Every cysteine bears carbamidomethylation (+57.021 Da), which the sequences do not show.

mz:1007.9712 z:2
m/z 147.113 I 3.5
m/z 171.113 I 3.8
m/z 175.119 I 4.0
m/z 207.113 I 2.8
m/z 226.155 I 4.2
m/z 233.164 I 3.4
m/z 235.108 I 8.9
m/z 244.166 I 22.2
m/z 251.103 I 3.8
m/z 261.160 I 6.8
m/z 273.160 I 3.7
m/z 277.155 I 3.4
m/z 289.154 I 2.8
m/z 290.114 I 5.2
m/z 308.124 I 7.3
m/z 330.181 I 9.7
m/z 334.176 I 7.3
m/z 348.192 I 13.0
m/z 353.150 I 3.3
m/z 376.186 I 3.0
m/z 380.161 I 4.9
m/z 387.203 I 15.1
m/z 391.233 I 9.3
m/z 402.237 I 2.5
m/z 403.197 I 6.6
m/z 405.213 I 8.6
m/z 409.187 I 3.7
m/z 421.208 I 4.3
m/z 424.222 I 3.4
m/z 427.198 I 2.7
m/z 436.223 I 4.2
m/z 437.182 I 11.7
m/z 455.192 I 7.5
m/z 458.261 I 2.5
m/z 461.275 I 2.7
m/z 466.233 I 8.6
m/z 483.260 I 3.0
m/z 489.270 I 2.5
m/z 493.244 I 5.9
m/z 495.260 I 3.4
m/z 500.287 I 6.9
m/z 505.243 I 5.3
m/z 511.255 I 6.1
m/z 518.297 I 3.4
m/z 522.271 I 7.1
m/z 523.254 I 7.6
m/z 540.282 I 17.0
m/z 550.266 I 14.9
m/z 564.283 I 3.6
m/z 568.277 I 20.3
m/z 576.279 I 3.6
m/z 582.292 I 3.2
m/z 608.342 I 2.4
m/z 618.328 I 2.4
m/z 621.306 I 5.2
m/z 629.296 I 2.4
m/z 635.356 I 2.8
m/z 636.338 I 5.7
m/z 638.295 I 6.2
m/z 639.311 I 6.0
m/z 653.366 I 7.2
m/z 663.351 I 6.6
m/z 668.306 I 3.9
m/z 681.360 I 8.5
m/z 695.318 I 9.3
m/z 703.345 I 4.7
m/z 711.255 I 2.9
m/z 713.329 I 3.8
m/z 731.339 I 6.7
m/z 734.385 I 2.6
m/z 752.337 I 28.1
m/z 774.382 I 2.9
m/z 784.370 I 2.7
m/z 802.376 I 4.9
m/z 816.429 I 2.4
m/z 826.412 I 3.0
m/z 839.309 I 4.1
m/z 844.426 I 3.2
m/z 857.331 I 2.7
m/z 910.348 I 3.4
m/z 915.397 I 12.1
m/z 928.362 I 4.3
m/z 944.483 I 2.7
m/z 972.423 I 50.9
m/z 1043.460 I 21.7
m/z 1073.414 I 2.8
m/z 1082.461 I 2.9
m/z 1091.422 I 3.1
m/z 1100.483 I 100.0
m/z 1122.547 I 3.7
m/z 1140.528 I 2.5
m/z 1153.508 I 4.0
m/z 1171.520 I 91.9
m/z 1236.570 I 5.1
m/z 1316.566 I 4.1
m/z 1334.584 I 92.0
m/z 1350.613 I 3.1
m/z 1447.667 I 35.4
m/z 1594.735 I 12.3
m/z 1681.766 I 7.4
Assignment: IGYSFLYAGAGYGGSCFPK
Estimated confidence: confident, 99%
Chemical formula: C95H131N21O26S; Monoisotopic mass: 2013.9295 Da; Bond coverage: 16 of 18; Protein: UDP-glucose 6-dehydrogenase (ugd, Q0KDH2); Residues the ladder does not order: I1-G2, S15-C16
Peak identities:
- y11, 1100.483
- y13, 1334.584
- y12, 1171.520
- y9, 972.423
- y14, 1447.667
- y7, 752.337
- y2, 244.166
- y10, 1043.460
- b5, 568.277
- a5, 540.282
- b5-H2O, 550.266
- internal SFL, 348.192
- y15, 1594.735
- y8, 915.397
- internal SFL-H2O, 330.181
- y6, 695.318
- y3, 391.233
- internal SF, 235.108
- internal LYAG, 405.213
- b6, 681.360
- internal GYSF, 455.192
- y16, 1681.766
- internal GYS, 308.124
- b3, 334.176
- a6, 653.366
- internal FL, 261.160
- b6-H2O, 663.351
- b4-H2O, 403.197
- y5, 638.295
- internal YSFL, 511.255
- internal GYS-H2O, 290.114
- b4, 421.208
- y2-H2O, 226.155
- y13-H2O, 1316.566
- y12-H2O, 1153.508
- b2, 171.113
- internal YS, 251.103
- y1, 147.113
- internal FLY, 424.222
- internal FLYA, 495.260
- internal LY, 277.155
- internal FL-CO, 233.164
- b7, 844.426
- b7-H2O, 826.412
- internal SF-CO, 207.113
- a7, 816.429

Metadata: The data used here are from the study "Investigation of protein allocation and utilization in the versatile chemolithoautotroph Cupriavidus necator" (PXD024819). The specimen is from Cupriavidus necator H16. Conditions of this sample: strain: H16 (DSM 428); genome: GCA_000009285.2; material: whole cells; setting: chemostat steady state; medium: minimal medium, ammonium limitation (fructose carbon source); dilution rate: 0.20 per hour. Protein cleavage by trypsin. Spectra were recorded on Q Exactive HF using HCD fragmentation.